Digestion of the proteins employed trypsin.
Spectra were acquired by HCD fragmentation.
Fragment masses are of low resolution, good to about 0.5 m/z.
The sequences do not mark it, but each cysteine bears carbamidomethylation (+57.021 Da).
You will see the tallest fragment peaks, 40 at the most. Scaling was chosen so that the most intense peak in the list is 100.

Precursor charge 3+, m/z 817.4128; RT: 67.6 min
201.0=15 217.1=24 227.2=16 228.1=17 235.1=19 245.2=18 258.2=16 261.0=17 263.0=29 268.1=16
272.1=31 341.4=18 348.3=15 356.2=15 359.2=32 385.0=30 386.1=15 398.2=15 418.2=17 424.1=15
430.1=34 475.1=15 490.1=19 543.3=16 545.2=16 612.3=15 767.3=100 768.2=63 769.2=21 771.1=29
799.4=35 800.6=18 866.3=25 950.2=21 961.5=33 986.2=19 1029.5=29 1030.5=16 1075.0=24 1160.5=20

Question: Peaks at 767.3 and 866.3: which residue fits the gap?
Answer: The match is valine (V): gap 99.0, residue mass 99.1.

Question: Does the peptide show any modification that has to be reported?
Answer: None to report.

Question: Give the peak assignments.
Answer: [(767.3, "y6"), (866.3, "y7"), (1029.5, "y8"), (1160.5, "y9"), (228.1, "b2"), (612.3, "b6"), (961.5, "b9"), (261.0, "y2-17"), (768.2, "y6 M+1"), (1030.5, "y8 M+1")]

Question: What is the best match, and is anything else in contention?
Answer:
#1 KVTGLLSFDLSEMYVPFNMMK	very strong, 99%